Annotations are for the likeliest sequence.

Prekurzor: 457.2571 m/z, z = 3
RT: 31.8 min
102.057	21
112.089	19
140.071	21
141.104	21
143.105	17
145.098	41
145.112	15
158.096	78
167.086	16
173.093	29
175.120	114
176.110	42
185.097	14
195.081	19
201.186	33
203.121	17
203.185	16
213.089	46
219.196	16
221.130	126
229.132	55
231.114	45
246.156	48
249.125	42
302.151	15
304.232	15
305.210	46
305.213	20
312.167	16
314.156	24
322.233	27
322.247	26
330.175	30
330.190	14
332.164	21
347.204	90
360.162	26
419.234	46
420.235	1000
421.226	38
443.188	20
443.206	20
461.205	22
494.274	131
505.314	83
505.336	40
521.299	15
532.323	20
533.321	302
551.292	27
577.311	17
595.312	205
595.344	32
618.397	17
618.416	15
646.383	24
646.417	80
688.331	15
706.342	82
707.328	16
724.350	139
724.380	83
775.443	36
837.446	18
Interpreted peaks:
ion	m/z
internal TA-CO	145.098
internal TA	173.093
y1	175.120
internal TF-CO	221.130
y2-NH3	229.132
internal TF-H2O	231.114
y2	246.156
internal TF	249.125
cleaved tag	305.213
y3-NH3	330.175
y3	347.204
y7(2+)	419.234
b1	420.235
y4	494.274
a2	505.336
b2	533.321
y5-H2O	577.311
y5	595.312
a3	618.416
b3	646.417
y6-H2O	706.342
y6-NH3	707.328
y6	724.350
b4	775.443
y7	837.446
Top candidate: [iTRAQ8plex]-DLLETFTAR
Confidence in the match: very high, 99%
Chemical formula: C54[13C]7H100N15[15N]O19
Monoisotopic mass: 1368.7556 Da
Error: -4.5 ppm
Precursor neutral mass: 1368.749 Da

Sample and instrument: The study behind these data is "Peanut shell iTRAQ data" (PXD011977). Sample source (organism): Arachis hypogaea. Sample details: run type: fraction series; material: shell; extract: high-pH reversed-phase peptide fraction; itraq channels: mixed treatment conditions. Proteolysis was carried out with trypsin. The peptides were measured on TripleTOF 5600.